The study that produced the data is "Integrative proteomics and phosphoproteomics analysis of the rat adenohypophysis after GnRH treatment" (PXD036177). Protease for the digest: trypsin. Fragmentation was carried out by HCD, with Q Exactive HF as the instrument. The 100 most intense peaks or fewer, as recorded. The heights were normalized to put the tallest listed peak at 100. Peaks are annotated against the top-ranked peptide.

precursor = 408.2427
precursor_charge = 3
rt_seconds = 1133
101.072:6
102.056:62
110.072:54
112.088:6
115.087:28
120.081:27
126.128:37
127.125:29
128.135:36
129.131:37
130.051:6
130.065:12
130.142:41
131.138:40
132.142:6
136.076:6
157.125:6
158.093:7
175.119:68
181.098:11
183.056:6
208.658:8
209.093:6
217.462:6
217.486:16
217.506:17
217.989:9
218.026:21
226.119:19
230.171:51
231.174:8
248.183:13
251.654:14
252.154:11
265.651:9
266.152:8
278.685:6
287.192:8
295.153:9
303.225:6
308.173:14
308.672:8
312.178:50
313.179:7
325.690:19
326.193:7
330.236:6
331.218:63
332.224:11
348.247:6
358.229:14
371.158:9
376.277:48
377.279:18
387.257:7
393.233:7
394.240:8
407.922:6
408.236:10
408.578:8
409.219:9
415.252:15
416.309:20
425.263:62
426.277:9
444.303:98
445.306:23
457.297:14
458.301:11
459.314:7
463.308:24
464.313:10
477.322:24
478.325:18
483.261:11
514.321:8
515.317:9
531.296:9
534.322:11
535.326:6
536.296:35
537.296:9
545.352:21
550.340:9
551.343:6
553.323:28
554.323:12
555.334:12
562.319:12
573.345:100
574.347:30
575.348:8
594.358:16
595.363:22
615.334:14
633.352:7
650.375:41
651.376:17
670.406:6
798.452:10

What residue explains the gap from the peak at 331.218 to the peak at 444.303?
Between the peaks lies a gap of 113.085, matching leucine or isoleucine (L/I), for which the residue mass is 113.084.

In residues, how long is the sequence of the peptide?
The peptide has 8 residues.

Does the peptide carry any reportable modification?
Yes, modified as follows: a TMT 6/10/11-plex tag on the N-terminus.

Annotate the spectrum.
- 175.119: y1 +R
- 312.178: y2 +H
- 425.263: y3 +I
- 553.323: y4 +Q
- 650.375: y5 +P
- 325.690: y5^2
- 217.462: y5^3
- 331.218: b1 +(+229.16)-T
- 444.303: b2 +I
- 573.345: b3 +E
- 798.452: b5 +PQ
- 158.093: y1-NH3
- 295.153: y2-NH3
- 536.296: y4-NH3
- 633.352: y5-NH3
- 555.334: b3-H2O
- 303.225: a1
- 416.309: a2
- 545.352: a3
- 226.119: int(PQ)
- 101.072: immonium Q
- 102.056: immonium E
- 110.072: immonium H
- 112.088: immonium R-NH3
- 230.171: intact tag
- 126.128: reporter ion
- 127.125: reporter ion
- 128.135: reporter ion
- 129.131: reporter ion
- 130.142: reporter ion
- 131.138: reporter ion
- 132.142: reporter ion M+1
- 231.174: intact tag M+1
- 313.179: y2 M+1
- 326.193: y5^2 M+1
- 332.224: b1 M+1
- 445.306: b2 M+1
- 537.296: y4-NH3 M+1
- 554.323: y4 M+1
- 574.347: b3 M+1
- 575.348: b3 M+2
- 651.376: y5 M+1

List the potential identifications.
(+229.16)-TIEPQIHR
Confidence in the match: near certain, 99%